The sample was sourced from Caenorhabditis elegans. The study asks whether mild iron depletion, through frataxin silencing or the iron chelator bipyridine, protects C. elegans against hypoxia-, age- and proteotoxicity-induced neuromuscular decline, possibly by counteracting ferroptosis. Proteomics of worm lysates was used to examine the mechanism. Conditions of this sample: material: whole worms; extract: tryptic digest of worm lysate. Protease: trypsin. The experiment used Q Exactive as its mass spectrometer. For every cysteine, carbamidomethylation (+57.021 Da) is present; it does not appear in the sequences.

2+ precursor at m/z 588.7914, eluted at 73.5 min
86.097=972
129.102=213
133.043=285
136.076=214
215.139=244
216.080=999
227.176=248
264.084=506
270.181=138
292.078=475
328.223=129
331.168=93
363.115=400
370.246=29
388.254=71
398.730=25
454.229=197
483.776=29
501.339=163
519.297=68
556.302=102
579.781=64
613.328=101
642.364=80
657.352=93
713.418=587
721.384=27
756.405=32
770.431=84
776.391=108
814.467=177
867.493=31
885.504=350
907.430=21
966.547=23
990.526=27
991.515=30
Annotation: 388.25 = y3 | 501.34 = y4 | 713.42 = y6 | 814.47 = y7 | 885.50 = y8 | 292.08 = b2 | 363.12 = b3 | 129.10 = y1-H2O | 370.25 = y3-H2O | 398.73 = y7-H2O++ | 867.49 = y8-H2O | 133.04 = a1 | 264.08 = a2 | 579.78 = precursor-H2O++ | 454.23 = int PDLQ | 86.10 = imm. L/I
Candidates: {"CMATPDLQIK": "secure, 99%"}
Modified residues: only the fixed ones
Monoisotopic mass: 1175.5679 Da
Share of listed intensity explained: 61%
Cleavages seen: 5 of 9
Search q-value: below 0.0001
Protein: Importin N-terminal domain-containing protein (imb-3, Q9N5V3)
Measured neutral mass: 1175.568 Da
Residues whose order the peaks leave open: C1-M2, P5-D6, Q8-K10
Likely co-fragmented peptide: IAGYITHLMR, charge 2, m/z 587.82; its peaks: 556.30 = y4 | 657.35 = y5 | 756.41 = b7 | 770.43 = y6